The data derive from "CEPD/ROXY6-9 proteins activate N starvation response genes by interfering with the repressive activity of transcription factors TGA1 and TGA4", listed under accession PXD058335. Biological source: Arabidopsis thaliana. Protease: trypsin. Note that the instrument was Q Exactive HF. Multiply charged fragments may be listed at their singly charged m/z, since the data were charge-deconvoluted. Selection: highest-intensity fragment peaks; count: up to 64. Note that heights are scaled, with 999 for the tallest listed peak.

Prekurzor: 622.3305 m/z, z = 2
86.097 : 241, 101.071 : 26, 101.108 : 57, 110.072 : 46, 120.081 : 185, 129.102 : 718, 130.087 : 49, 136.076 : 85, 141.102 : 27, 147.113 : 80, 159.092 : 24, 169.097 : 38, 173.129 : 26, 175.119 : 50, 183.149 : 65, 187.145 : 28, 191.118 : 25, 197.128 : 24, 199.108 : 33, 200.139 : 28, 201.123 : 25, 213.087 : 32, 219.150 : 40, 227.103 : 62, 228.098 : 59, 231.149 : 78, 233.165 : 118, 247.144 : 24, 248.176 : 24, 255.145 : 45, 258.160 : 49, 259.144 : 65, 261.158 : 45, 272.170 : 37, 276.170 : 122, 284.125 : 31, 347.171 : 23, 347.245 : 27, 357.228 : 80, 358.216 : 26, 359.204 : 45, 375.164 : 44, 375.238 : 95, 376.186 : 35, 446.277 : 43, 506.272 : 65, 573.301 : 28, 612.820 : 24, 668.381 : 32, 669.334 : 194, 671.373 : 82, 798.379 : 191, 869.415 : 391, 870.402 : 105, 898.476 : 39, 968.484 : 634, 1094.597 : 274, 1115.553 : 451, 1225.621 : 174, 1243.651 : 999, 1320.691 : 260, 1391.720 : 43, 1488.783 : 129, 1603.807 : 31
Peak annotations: y1 +R = 175.119 | y2 +P = 272.170 | y3 +S = 359.204 | y4 +F = 506.272 | y5 +Y = 669.334 | y6 +E = 798.379 | y7 +A = 869.415 | y8 +V = 968.484 | y9 +F = 1115.553 | b2 +KF = 276.170 | b3 +V = 375.238 | b4 +A = 446.277 | y2-NH3 = 255.145 | b2-H2O = 258.160 | b2-NH3 = 259.144 | b3-H2O = 357.228 | b3-NH3 = 358.216 | a1 = 101.108 | a2 = 248.176 | a3 = 347.245 | p = 1243.651 | int(FV-CO) = 219.150 | int(FV) = 247.144 | imm(F) = 120.081 | imm(Y) = 136.076
Top candidate: KFVAEYFSPR - 0.90
Modified residues: none | Formula: C60H86N14O15 | Calculated monoisotopic mass: 1242.6397 Da | Precursor mass error: +5.4 ppm | Intensity explained: 55% | Bond coverage: 9 of 9 | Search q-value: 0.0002 | Residues whose order the peaks leave open: none